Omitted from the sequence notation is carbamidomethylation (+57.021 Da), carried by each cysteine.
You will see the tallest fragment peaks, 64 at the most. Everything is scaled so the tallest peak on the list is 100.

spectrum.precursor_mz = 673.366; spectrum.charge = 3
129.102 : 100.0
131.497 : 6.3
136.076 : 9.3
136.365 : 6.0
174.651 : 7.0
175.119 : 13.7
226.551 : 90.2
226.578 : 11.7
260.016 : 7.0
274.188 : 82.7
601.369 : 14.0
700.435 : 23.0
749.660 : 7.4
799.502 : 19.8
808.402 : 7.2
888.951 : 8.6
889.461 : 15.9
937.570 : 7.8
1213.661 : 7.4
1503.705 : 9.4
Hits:
- IKSNAQYNYHVVVIDVR - 0.90
Modifications: none
Calculated monoisotopic mass: 2017.0745 Da
Bonds covered: 7 of 16
Protein: Endo-1,3-beta-glucanase-like protein (FOMPIDRAFT_156046, S8DRJ9)
Fragment annotation: 136.076 Y immonium | 175.119 y1+ | 274.188 y2+ | 601.369 y5+ | 700.435 y6+ | 799.502 y7+ | 888.951 y15++ | 889.461 y15++ iso1 | 1213.661 y10+

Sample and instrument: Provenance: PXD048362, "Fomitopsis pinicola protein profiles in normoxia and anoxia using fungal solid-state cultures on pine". Sample: Fomitopsis pinicola. Protease: trypsin. Instrument for these spectra: Orbitrap Exploris 480.